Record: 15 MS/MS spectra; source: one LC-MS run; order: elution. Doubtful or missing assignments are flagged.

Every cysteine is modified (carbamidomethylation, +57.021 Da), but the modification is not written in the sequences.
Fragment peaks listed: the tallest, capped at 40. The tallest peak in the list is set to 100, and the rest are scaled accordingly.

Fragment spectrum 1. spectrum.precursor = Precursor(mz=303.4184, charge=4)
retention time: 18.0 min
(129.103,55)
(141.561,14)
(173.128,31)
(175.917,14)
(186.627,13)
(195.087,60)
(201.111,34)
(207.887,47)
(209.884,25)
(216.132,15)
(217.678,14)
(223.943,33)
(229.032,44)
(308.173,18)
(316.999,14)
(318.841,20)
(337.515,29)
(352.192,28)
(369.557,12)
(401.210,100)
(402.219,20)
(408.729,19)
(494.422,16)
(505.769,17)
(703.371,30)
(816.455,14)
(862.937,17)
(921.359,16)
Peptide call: TVGHLSSKPER
Assignment confidence: 75%
Assignments: 401.210: y(3) | 201.111: y(3)^2+ | 703.371: y(6) | 352.192: y(6)^2+ | 816.455: y(7) | 408.729: y(7)^2+ | 505.769: y(9)^2+ | 337.515: y(9)^3+ | 173.128: a(2) | 308.173: int GHL

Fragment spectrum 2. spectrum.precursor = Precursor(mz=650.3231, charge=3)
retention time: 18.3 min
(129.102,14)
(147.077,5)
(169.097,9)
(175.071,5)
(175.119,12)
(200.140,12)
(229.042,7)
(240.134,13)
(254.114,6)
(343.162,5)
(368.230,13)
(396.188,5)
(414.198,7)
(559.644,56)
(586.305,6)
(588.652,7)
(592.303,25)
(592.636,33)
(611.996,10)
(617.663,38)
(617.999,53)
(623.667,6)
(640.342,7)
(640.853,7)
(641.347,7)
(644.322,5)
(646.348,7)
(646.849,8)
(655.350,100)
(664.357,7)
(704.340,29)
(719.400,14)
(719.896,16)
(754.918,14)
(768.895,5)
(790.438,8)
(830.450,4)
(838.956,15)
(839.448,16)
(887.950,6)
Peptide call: SSPAAKPGST[Phospho]PSRPSSAKR
Assignment confidence: 30%
Other possibilities: SSPAAKPGSTPSRPSS[Phospho]AKR (15%); SSPAAKPGSTPSRPS[Phospho]SAKR (15%); SSPAAKPGSTPS[Phospho]RPSSAKR (10%)
Assignments for the first candidate: 175.119: y(1) | 704.340: y(13)^2+ | 887.950: y(17)^2+ | 592.303: y(17)^3+ | 175.071: b(2) | 343.162: b(4) | 414.198: b(5) | 655.350: y(13)-H3PO4^2+ | 719.400: y(14)-H3PO4^2+ | 754.918: y(15)-H3PO4^2+ | 790.438: y(16)-H3PO4^2+ | 838.956: y(17)-H3PO4^2+ | 254.114: b(3)-H2O | 396.188: b(5)-H2O | 147.077: a(2) | 617.663: p-H3PO4^3+ | 644.322: p-H2O^3+ | 169.097: int PA | 200.140: int AK | 240.134: int PAA | 368.230: int PAAK | 592.636: y(17)^3+ iso1 | 617.999: p-H3PO4^3+ iso1 | 719.896: y(14)-H3PO4^2+ iso1

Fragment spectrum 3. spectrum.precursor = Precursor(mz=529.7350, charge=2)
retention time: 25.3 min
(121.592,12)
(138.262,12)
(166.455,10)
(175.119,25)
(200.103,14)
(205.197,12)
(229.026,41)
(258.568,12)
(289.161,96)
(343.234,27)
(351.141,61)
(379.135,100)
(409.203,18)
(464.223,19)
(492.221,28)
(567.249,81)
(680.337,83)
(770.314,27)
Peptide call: SN[Ammonia-loss]GHIYDNR
Assignment confidence: 70%
Assignments: 175.119: y(1) | 289.161: y(2) | 567.249: y(4) | 680.337: y(5) | 409.203: y(6)^2+ | 379.135: b(4) | 492.221: b(5) | 770.314: b(7) | 351.141: a(4) | 464.223: a(5)

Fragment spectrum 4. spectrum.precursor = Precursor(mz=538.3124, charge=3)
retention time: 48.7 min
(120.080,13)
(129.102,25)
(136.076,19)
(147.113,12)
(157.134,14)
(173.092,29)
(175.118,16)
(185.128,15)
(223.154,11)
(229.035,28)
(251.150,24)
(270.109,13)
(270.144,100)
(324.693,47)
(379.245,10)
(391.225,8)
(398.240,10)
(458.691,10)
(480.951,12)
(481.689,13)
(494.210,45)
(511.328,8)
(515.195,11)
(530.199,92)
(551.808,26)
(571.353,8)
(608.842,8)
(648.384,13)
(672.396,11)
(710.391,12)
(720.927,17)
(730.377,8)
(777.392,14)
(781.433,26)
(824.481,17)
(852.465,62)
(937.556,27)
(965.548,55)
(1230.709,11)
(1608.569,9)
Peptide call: LAARPNSAAIHLKPPG
Assignment confidence: 99%
Molecular formula: C72H121N23O19; Calculated monoisotopic mass: 1611.9209 Da; Precursor mass error: -3.4 ppm; Matched intensity: 58%
Assignments: 173.092: y(2) | 270.144: y(3) | 398.240: y(4) | 511.328: y(5) | 648.384: y(6) | 324.693: y(6)^2+ | 185.128: b(2) | 710.391: b(7) | 781.433: b(8) | 391.225: b(8)^2+ | 852.465: b(9) | 965.548: b(10) | 551.808: b(11)^2+ | 672.396: b(13)^2+ | 720.927: b(14)^2+ | 157.134: a(2) | 937.556: a(10) | 223.154: int IH-CO | 251.150: int IH | 379.245: int HLK

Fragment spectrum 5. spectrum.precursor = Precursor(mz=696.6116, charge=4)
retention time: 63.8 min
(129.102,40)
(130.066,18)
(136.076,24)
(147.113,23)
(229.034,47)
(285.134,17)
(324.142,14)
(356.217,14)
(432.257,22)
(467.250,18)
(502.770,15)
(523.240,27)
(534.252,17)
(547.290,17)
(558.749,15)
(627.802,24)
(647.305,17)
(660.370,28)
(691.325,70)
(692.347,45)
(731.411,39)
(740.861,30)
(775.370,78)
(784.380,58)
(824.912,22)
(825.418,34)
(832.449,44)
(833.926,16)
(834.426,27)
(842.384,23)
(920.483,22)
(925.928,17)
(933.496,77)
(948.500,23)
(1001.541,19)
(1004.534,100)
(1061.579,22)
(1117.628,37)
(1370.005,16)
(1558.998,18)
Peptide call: HFNTGPKPN[Deamidated]STAAGVSVIATTALDKER
Assignment confidence: 65%
Other possibilities: HFN[Deamidated]TGPKPNSTAAGVSVIATTALDKER (25%)
Assignments for the first candidate: 432.257: y(3) | 547.290: y(4) | 660.370: y(5) | 731.411: y(6) | 832.449: y(7) | 933.496: y(8) | 467.250: y(8)^2+ | 1004.534: y(9) | 502.770: y(9)^2+ | 1117.628: y(10) | 1001.541: y(20)^2+ | 285.134: b(2) | 691.325: b(14)^2+ | 740.861: b(15)^2+ | 784.380: b(16)^2+ | 833.926: b(17)^2+ | 775.370: b(16)-H2O^2+ | 824.912: b(17)-H2O^2+ | 692.347: p-NH3^4+ | 825.418: b(17)-H2O^2+ iso1 | 834.426: b(17)^2+ iso1

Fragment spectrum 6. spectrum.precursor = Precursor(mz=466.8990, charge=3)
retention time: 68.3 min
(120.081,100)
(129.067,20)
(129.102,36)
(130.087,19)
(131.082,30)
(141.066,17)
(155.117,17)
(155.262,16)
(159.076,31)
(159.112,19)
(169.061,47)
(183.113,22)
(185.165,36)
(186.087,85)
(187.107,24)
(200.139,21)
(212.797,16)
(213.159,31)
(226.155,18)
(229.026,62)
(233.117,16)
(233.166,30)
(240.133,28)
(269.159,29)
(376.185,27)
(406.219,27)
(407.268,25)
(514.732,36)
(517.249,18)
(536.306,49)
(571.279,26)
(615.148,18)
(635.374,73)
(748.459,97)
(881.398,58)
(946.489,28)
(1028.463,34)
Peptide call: ASVLFDTMQHHL
Assignment confidence: 99%
Molecular formula: C62H95N17O18S; Calculated monoisotopic mass: 1397.6762 Da; Precursor mass error: -0.7 ppm; Matched intensity: 36%
Assignments: 269.159: y(2) | 406.219: y(3) | 881.398: y(7) | 1028.463: y(8) | 514.732: y(8)^2+ | 571.279: y(9)^2+ | 159.076: b(2) | 517.249: y(4)-NH3 | 141.066: b(2)-H2O | 240.133: b(3)-H2O | 131.082: a(2) | 376.185: int LFD | 120.081: imm. F

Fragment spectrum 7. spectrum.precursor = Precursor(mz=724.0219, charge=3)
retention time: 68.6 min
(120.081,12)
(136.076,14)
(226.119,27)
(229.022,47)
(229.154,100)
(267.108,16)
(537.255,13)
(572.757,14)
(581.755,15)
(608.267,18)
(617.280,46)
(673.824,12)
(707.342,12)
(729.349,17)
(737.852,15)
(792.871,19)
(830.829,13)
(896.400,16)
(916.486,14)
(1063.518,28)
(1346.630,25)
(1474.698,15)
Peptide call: EHSSLGHADLDALQQNPQPL
Assignment confidence: 90%
Molecular formula: C92H144N28O33; Calculated monoisotopic mass: 2169.0451 Da; Precursor mass error: -0.5 ppm; Matched intensity: 67%
Assignments: 229.154: y(2) | 267.108: b(2) | 581.755: b(11)^2+ | 617.280: b(12)^2+ | 1346.630: b(13) | 673.824: b(13)^2+ | 1474.698: b(14) | 737.852: b(14)^2+ | 572.757: b(11)-H2O^2+ | 608.267: b(12)-H2O^2+ | 729.349: b(14)-NH3^2+ | 792.871: b(15)-H2O^2+ | 226.119: int PQ

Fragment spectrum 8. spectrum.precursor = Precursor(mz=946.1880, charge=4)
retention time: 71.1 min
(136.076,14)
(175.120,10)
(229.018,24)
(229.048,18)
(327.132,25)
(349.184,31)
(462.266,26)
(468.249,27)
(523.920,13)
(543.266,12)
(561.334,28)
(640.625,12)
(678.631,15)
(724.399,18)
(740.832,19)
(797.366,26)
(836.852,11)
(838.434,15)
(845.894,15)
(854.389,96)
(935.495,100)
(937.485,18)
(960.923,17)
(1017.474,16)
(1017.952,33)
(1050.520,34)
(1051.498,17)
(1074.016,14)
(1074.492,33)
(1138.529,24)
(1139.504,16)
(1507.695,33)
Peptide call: HGGYKPSDEHK[Formyl]TDLNPDNLQGGDDLDPNYVLSSR
Assignment confidence: 30%
Other possibilities: HGGYKPS[Formyl]DEHKTDLNPDNLQGGDDLDPNYVLSSR (5%)
Assignments for the first candidate: 175.120: y(1) | 349.184: y(3) | 462.266: y(4) | 561.334: y(5) | 724.399: y(6) | 838.434: y(7) | 935.495: y(8) | 468.249: y(8)^2+ | 1050.520: y(9) | 1507.695: y(14) | 543.266: b(5) | 740.832: b(13)^2+ | 797.366: b(14)^2+ | 854.389: b(15)^2+ | 640.625: b(17)^3+ | 678.631: b(18)^3+ | 1074.492: b(29)^3+ | 327.132: int NPD | 136.076: imm. Y

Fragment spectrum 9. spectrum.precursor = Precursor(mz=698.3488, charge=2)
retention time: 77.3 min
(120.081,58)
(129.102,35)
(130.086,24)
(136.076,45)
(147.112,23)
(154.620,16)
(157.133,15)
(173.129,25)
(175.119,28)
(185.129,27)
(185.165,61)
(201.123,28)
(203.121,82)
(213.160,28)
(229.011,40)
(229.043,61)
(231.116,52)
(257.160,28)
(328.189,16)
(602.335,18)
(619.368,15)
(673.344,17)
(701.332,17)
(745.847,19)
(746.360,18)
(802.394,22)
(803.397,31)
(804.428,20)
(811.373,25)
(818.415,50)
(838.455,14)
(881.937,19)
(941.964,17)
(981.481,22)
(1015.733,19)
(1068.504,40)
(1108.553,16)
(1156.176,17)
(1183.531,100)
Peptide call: LVDSYSEWLQR
Assignment confidence: 99%
Molecular formula: C63H94N16O20; Calculated monoisotopic mass: 1394.6830 Da; Precursor mass error: +0.0 ppm; Matched intensity: 34%
Assignments: 175.119: y(1) | 602.335: y(4) | 818.415: y(6) | 981.481: y(7) | 1068.504: y(8) | 1183.531: y(9) | 213.160: b(2) | 328.189: b(3) | 185.165: a(2) | 136.076: imm. Y

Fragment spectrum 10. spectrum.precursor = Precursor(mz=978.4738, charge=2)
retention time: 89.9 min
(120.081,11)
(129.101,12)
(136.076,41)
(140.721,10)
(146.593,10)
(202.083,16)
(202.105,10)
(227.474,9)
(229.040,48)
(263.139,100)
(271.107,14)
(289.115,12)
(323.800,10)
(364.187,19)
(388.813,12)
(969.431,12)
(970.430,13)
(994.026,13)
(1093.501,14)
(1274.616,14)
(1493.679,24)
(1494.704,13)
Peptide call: NSSLPSEQHGDDLIVTPF
Assignment confidence: 90%
Molecular formula: C85H130N22O31; Calculated monoisotopic mass: 1954.9272 Da; Precursor mass error: +3.0 ppm; Matched intensity: 45%
Assignments: 263.139: y(2) | 364.187: y(3) | 202.083: b(2) | 289.115: b(3) | 1493.679: b(14) | 271.107: b(3)-H2O | 120.081: imm. F

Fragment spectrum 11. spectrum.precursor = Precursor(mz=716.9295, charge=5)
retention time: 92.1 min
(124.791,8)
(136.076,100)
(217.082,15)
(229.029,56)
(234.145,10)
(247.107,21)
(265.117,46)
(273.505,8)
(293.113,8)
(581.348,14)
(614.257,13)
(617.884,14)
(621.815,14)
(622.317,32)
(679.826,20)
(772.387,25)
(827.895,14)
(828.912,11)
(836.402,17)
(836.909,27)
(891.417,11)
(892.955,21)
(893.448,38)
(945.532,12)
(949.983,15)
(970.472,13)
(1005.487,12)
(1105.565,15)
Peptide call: EYYSEADASHCIQQILESVN[Deamidated]HCHLNGIVHR
Assignment confidence: 75%
Other possibilities: EYYSEADASHCIQQILESVNHCHLN[Deamidated]GIVHR (5%)
Assignments for the first candidate: 581.348: y(5) | 945.532: y(8) | 1105.565: y(9) | 621.815: y(10)^2+ | 772.387: y(13)^2+ | 836.909: y(14)^2+ | 893.448: y(15)^2+ | 949.983: y(16)^2+ | 970.472: y(25)^3+ | 293.113: b(2) | 827.895: y(14)-H2O^2+ | 1005.487: y(17)-NH3^2+ | 265.117: a(2) | 217.082: int SE | 136.076: imm. Y

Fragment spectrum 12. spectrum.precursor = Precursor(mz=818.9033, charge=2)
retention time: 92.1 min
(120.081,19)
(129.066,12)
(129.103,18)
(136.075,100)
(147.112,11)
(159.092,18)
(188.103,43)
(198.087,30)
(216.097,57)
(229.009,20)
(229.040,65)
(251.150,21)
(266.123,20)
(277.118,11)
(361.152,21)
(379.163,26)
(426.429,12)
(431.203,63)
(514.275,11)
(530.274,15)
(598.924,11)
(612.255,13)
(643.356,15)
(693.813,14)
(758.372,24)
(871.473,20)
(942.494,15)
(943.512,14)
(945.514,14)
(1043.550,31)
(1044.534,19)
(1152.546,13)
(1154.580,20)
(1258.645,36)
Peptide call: NTYSQTALDIVHQF
Assignment confidence: 99%
Molecular formula: C73H109N19O24; Calculated monoisotopic mass: 1635.7893 Da; Precursor mass error: +1.7 ppm; Matched intensity: 67%
Assignments: 431.203: y(3) | 530.274: y(4) | 643.356: y(5) | 758.372: y(6) | 871.473: y(7) | 942.494: y(8) | 1043.550: y(9) | 1258.645: y(11) | 216.097: b(2) | 379.163: b(3) | 277.118: y(2)-NH3 | 1154.580: y(10)-NH3 | 198.087: b(2)-H2O | 361.152: b(3)-H2O | 188.103: a(2) | 266.123: int HQ | 120.081: imm. F | 136.075: imm. Y

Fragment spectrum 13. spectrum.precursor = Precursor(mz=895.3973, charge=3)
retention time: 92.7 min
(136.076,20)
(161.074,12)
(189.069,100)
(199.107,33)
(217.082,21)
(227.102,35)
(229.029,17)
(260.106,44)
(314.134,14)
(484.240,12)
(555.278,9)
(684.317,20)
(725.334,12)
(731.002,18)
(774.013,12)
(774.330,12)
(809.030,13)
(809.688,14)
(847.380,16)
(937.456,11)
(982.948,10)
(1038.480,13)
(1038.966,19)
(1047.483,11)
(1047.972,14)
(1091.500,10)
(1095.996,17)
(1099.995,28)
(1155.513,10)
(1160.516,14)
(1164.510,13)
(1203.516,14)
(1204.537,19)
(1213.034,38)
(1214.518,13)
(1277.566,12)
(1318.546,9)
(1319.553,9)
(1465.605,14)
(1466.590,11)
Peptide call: MGAPESGLAEYLFDKHTLGDSDN[Deamidated]ES
Assignment confidence: 80%
Assignments: 1203.516: y(11) | 1318.546: y(12) | 1465.605: y(13) | 1099.995: y(20)^2+ | 1164.510: y(21)^2+ | 1213.034: y(22)^2+ | 809.030: y(22)^3+ | 189.069: b(2) | 260.106: b(3) | 217.082: y(2)-H2O | 1155.513: y(21)-H2O^2+ | 725.334: b(8)-H2O | 161.074: a(2) | 199.107: int PE-CO | 227.102: int PE | 314.134: int PES | 484.240: int PESGL | 555.278: int PESGLA | 136.076: imm. Y | 1319.553: y(12) iso1

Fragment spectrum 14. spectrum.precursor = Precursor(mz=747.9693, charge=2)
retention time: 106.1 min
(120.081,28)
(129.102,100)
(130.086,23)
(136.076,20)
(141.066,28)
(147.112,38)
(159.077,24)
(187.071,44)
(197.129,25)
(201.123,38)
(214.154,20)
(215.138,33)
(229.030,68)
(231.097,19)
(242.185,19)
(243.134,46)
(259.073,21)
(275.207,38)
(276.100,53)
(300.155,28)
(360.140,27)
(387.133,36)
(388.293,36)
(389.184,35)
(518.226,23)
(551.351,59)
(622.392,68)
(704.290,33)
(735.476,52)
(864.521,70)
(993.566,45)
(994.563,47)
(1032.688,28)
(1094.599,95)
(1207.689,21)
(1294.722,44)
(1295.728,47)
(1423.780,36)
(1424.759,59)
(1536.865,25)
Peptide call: no confident match

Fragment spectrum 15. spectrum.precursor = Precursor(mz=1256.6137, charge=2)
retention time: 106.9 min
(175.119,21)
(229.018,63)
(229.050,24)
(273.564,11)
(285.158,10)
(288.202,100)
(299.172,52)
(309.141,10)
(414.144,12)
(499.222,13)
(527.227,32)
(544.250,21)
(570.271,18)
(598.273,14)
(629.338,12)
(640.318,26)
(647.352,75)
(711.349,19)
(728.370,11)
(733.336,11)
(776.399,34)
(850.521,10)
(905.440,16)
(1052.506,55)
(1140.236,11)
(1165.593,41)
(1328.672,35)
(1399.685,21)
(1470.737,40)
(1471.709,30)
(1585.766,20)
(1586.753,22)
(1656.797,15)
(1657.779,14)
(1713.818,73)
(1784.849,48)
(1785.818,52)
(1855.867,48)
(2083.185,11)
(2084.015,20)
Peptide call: LANMGGLAAGADAAYIFEEPFDIR
Assignment confidence: 99%
Molecular formula: C113H170N28O35S; Calculated monoisotopic mass: 2511.2104 Da; Precursor mass error: +1.0 ppm; Matched intensity: 69%
Assignments: 175.119: y(1) | 288.202: y(2) | 647.352: y(5) | 776.399: y(6) | 905.440: y(7) | 1052.506: y(8) | 1165.593: y(9) | 1328.672: y(10) | 1399.685: y(11) | 1470.737: y(12) | 1585.766: y(13) | 1656.797: y(14) | 1713.818: y(15) | 1784.849: y(16) | 1855.867: y(17) | 299.172: b(3) | 544.250: b(6) | 728.370: b(8) | 629.338: y(5)-H2O | 527.227: b(6)-NH3 | 640.318: b(7)-NH3 | 711.349: b(8)-NH3

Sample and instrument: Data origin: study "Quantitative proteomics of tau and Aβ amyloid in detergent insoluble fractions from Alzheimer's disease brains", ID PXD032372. Organism: Homo sapiens. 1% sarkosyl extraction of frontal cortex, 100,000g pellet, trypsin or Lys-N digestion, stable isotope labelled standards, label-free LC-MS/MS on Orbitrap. Recorded for this sample: material: frontal cortex; clinical group: Alzheimer's disease. Enzymatic digestion was performed using trypsin. Acquisition details: instrument Orbitrap Eclipse, fragmentation HCD.